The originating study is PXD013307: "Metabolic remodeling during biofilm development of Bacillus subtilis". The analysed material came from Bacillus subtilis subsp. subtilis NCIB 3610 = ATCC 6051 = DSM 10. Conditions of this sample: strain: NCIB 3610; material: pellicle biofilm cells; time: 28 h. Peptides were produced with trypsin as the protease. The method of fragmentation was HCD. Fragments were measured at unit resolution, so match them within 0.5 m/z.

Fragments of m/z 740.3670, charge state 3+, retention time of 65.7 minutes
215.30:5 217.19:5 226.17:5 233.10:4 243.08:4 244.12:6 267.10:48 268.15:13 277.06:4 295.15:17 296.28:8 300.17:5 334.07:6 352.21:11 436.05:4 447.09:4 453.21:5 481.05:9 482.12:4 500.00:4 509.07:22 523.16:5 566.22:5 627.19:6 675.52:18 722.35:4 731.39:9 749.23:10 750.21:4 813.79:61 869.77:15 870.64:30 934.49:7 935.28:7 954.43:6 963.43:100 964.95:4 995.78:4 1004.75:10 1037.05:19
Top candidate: FFGEIFESMDQLTETLRR, 0.90
Modifications: none; Formula: C99H151N25O31S; Monoisotopic mass: 2218.0729 Da; Precursor mass error: +2.8 ppm; Explained intensity: 62%; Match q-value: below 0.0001; From protein: Sensor histidine kinase YvrG (yvrG, O34989); Location: 328-345; Order taken from the database: F6-E7, S8-D10, Q11-R18
Annotation: y16(2+) at 963.43, y13(2+) at 813.79, a2 at 267.10, y8(2+) at 509.07, y11(2+) at 675.52, b2 at 295.15, y14(2+) at 869.77, b3 at 352.21, b4 at 481.05, y15(2+) at 934.49, a4 at 453.21, b2-H2O at 277.06, b4 iso1 at 482.12